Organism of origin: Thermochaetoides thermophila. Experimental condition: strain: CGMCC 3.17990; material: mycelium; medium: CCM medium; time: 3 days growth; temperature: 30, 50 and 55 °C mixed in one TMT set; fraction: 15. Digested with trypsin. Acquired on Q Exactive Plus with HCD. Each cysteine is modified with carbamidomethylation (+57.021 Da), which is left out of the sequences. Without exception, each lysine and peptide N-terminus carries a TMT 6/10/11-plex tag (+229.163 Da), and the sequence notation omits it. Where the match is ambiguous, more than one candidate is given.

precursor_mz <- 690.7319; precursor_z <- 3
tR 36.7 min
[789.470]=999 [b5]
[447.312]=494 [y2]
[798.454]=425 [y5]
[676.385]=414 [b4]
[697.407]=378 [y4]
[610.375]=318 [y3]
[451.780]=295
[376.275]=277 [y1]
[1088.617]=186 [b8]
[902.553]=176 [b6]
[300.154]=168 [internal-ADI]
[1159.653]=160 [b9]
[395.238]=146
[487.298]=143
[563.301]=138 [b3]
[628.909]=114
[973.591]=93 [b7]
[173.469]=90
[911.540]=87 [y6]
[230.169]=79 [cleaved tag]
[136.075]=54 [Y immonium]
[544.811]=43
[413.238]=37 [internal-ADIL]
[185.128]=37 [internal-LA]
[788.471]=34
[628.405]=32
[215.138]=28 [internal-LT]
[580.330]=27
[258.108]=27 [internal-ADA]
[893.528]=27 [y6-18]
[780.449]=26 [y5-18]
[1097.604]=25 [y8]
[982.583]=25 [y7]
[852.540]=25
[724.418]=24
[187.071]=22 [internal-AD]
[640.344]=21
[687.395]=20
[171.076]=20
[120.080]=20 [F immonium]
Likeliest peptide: FADILLADALTSYAK [0.99]
Elemental formula: C91[13C]8H158N18[15N]2O27 | Theoretical neutral mass: 2069.1814 Da | Mass error: -3.7 ppm | Backbone bonds with an ion: 12 of 14 | Source protein: EXS domain-containing protein (CTHT_0056720, G0SCC4) | Measured neutral mass: 2069.174 Da